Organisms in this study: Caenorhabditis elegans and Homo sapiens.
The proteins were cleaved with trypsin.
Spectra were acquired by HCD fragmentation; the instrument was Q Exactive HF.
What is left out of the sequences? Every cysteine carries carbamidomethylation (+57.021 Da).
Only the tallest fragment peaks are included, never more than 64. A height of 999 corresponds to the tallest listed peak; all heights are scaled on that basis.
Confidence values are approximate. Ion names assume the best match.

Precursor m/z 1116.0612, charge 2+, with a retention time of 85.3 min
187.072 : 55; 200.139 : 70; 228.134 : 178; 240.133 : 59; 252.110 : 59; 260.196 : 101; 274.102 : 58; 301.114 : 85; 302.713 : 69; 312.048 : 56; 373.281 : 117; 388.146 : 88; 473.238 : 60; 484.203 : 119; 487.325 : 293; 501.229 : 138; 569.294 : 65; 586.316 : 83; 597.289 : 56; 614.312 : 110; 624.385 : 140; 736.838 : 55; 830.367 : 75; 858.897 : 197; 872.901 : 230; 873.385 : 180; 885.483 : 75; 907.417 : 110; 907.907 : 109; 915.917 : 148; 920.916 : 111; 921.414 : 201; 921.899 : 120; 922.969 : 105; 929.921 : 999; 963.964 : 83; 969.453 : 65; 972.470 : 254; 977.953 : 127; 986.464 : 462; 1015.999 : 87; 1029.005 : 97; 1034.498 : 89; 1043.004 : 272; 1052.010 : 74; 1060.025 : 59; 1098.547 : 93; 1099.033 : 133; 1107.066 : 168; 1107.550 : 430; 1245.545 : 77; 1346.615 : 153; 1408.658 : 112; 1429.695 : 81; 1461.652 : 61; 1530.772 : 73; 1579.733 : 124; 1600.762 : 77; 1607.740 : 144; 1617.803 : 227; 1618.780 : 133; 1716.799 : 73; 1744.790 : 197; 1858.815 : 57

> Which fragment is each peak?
[(187.072, "internal-GE"), (200.139, "internal-NI-CO"), (228.134, "internal-NI"), (240.133, "b3-H2O"), (252.110, "internal-HN"), (260.196, "y2"), (274.102, "internal-SGE"), (301.114, "internal-GEN"), (373.281, "y3"), (388.146, "internal-SGEN"), (473.238, "a5"), (484.203, "b5-NH3"), (487.325, "y4"), (501.229, "b5"), (586.316, "a6"), (597.289, "b6-NH3"), (614.312, "b6"), (624.385, "y5"), (872.901, "b16 2+"), (885.483, "y7"), (920.916, "b17-H2O 2+"), (921.414, "b17-NH3 2+"), (922.969, "y16 2+"), (929.921, "b17 2+"), (977.953, "b18-NH3 2+"), (986.464, "b18 2+"), (1015.999, "y18 2+"), (1034.498, "b19-NH3 2+"), (1043.004, "b19 2+"), (1107.066, "parent-H2O 2+"), (1107.550, "parent-NH3 2+"), (1346.615, "b13"), (1429.695, "y12"), (1530.772, "y13"), (1579.733, "a15"), (1600.762, "y14-NH3"), (1607.740, "b15"), (1617.803, "y14"), (1716.799, "a16"), (1744.790, "b16"), (1858.815, "b17")]

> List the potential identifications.
LSGENISTSGERDNFHNLLK - 0.99